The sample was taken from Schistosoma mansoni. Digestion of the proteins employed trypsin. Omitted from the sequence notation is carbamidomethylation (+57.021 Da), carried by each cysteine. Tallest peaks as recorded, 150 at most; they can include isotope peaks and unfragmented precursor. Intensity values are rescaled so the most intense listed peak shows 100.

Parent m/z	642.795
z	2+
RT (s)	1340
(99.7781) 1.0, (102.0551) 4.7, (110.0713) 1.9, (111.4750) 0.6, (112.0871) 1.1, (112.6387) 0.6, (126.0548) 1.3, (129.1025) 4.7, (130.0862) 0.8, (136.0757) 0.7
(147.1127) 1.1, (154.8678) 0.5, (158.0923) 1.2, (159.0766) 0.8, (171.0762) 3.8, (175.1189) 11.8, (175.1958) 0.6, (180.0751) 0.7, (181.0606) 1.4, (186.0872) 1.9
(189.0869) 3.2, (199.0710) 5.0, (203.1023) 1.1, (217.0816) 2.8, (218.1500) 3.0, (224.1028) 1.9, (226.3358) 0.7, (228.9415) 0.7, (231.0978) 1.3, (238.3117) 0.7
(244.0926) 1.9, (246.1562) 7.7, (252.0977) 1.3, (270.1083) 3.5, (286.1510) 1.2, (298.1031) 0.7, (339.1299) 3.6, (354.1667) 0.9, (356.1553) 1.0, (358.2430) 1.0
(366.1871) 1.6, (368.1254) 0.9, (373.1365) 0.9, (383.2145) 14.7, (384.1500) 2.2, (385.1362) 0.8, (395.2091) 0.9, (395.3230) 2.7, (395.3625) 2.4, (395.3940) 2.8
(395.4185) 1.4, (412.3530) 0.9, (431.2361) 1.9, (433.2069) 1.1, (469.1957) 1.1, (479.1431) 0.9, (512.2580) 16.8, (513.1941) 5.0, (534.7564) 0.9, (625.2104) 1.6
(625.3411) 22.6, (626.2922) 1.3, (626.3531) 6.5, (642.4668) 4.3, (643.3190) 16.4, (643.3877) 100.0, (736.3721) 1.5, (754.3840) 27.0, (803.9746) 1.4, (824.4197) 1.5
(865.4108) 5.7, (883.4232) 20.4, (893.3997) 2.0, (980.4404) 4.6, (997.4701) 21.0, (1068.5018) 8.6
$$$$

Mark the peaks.
102.0551 = a1, 110.0713 = imm H, 112.0871 = imm R-NH3, 158.0923 = y1-NH3, 159.0766 = internal SA, 175.1189 = y1, 186.0872 = internal AN, 189.0869 = a2, 199.0710 = b2-H2O, 217.0816 = b2, 244.0926 = internal NE, 246.1562 = y2, 270.1083 = b3-H2O, 366.1871 = y3-NH3, 373.1365 = internal NEE, 383.2145 = y3, 384.1500 = b4-H2O, 385.1362 = b4-NH3, 433.2069 = y7-H2O++, 512.2580 = y4, 513.1941 = b5-H2O, 534.7564 = y9++, 625.3411 = y5, 736.3721 = y6-H2O, 754.3840 = y6, 865.4108 = y7-H2O, 883.4232 = y7, 980.4404 = y8-NH3, 997.4701 = y8, 1068.5018 = y9

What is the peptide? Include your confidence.
1) ESANEELEHAR	99%

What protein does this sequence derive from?
Ferritin (A0A3Q0KGV9), residues 75 to 85; number of other genes with the same peptide: 1.

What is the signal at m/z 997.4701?
The peak at m/z 997.4701 belongs to y8, i.e. the last 8 residues (NEELEHAR), charge 1+.